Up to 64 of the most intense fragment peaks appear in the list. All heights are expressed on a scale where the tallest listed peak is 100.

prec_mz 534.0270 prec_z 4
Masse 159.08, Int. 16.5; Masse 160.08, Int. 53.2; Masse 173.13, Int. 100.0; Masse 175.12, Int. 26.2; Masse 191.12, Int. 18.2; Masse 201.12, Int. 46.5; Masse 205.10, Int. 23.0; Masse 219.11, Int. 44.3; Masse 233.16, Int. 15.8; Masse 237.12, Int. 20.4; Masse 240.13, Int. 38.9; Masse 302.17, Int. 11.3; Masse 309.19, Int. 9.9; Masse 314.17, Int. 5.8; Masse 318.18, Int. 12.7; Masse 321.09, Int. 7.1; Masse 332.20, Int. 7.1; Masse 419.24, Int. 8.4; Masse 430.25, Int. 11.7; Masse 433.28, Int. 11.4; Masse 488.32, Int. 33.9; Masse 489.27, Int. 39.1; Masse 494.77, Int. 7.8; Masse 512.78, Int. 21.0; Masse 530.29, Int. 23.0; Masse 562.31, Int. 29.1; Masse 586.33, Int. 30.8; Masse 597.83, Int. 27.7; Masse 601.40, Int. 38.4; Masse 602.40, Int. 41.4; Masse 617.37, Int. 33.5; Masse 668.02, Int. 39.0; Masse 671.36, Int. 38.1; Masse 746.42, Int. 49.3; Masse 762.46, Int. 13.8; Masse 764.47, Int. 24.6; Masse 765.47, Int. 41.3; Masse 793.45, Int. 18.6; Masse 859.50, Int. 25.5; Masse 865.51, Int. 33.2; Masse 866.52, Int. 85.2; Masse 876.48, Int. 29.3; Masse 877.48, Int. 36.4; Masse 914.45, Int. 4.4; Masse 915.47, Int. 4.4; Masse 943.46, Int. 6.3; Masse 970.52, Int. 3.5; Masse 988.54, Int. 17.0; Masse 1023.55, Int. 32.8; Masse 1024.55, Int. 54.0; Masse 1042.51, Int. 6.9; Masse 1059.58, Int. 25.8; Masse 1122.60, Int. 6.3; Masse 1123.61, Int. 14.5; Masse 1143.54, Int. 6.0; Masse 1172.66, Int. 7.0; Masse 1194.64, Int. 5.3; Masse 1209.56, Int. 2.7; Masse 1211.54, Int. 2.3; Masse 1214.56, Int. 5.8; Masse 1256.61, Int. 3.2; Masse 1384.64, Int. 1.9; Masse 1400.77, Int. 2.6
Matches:
#1 MTGEEGKEVIAEIEKNLSR [0.99]
Mods: none
Calculated mass: 2132.0783 Da
Mass error: +0.3 ppm
Cleavages seen: 10 of 18
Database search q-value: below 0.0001
Taxon: Mus musculus
Observed mass: 2132.079 Da
Order not fixed by the main ion series: T2-E5, G6-K7, E8-V9, K15-S18
Fragment ions: 175.12 is y1, 205.10 is a2, 309.19 is y5++, 314.17 is internal-IAE, 430.25 is y7++, 494.77 is y8++, 530.29 is y9++, 617.37 is y5, 668.02 is y18+++, 746.42 is y6, 793.45 is y14++, 859.50 is y7, 970.52 is y8-H2O, 988.54 is y8, 1059.58 is y9, 1172.66 is y10, 1400.77 is y12

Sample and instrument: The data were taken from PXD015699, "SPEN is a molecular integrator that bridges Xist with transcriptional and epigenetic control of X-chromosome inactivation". The sample analysed here came from Mus musculus. Conditions of this sample: material: nuclear extract; extract: GFP-trap immunoprecipitate. Peptides were produced with trypsin as the protease. Acquisition details: instrument Q Exactive HF-X, fragmentation HCD.